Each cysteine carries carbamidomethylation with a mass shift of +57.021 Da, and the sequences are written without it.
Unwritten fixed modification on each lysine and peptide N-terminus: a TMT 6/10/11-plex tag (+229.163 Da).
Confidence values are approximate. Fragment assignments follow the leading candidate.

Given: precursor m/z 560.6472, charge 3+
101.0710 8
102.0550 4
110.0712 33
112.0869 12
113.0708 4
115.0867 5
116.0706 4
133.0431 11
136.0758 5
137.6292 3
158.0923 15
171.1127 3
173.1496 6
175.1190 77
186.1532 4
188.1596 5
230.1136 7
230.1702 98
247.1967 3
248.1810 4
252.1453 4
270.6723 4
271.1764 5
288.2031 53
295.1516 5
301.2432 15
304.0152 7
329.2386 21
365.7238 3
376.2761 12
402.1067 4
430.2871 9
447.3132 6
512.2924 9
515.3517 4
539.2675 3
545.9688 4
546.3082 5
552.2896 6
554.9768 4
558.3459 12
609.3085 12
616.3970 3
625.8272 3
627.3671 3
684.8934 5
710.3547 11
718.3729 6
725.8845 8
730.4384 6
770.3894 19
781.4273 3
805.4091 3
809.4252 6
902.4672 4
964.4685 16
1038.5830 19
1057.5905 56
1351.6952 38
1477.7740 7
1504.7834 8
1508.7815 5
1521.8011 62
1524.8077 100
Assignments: y1 (175.12), y8^2 (625.83), y9 (1351.70), b1 (329.24), b2 (430.29), b3 (558.35), b4 (718.37), b5 (805.41), y1-NH3 (158.09), y2-NH3 (515.35), y3-NH3 (616.40), y4-NH3 (730.44), y4-NH3^2 (365.72), a1 (301.24), precursor-NH3^3 (554.98), Imm-Q (101.07), Imm-R-NH3 (112.09), Imm-C(cam) (133.04), cleaved tag (230.17)
First choice: VTQCSQNTKR
Certainty: 99%
Other candidates: nothing close
PTMs: only the fixed ones
Calculated mass: 1678.9190 Da
Error: +0.4 ppm
Matched intensity: 38%
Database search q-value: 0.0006
Protein match: Cortactin-binding protein 2 (CTTNBP2, Q8WZ74)
Organism: Homo sapiens

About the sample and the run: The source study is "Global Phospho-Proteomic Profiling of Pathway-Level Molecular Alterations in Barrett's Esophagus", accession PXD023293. Origin (species): Homo sapiens. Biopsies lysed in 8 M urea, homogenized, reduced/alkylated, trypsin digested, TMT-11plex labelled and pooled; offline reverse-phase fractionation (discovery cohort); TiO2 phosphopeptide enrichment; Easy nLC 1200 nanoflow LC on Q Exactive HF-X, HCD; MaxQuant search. The sample: material: esophageal biopsy; multiplexed: Barrett's esophagus, paired adjacent normal and non-Barrett's control biopsies. The peptides result from digestion with trypsin. Measured on Q Exactive HF-X. Charge deconvolution was applied to those fragments whose charge was readable.